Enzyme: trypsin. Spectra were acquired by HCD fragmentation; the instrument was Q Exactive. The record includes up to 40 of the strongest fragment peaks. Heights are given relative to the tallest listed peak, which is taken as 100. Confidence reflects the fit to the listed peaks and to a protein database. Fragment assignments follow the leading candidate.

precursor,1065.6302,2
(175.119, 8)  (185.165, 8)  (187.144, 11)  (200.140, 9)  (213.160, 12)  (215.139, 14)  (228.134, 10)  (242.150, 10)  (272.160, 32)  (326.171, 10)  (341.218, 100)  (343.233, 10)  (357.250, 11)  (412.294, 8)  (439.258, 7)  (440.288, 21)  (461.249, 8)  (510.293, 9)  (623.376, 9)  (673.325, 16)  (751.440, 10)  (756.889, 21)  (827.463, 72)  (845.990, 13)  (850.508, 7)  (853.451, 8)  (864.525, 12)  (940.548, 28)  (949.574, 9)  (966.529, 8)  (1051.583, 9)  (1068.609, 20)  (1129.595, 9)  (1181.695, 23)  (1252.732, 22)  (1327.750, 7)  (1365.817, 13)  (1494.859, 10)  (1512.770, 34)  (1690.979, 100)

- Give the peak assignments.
  185.165 a2 | 200.140 int. QV-CO | 213.160 b2 | 228.134 int. QV | 242.150 int. LQ | 326.171 int. PVE | 341.218 b3 | 343.233 y3 | 412.294 a4 | 439.258 int. PVEL | 440.288 b4 | 510.293 int. PVELA | 623.376 int. PVELAL | 827.463 y8 | 845.990 y16^2 | 940.548 y9 | 949.574 b9 | 1051.583 y10-NH3 | 1068.609 y10 | 1181.695 y11 | 1252.732 y12 | 1365.817 y13 | 1494.859 y14 | 1690.979 y16

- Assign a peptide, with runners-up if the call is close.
  #1 VLQVPVELALQLPGQTTPVK, near certain, 99%

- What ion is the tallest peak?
  m/z 341.218 is identified as b3, representing the first 3 residues (VLQ), charge 1+.

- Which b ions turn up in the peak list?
  b2, b3, b4 and b9.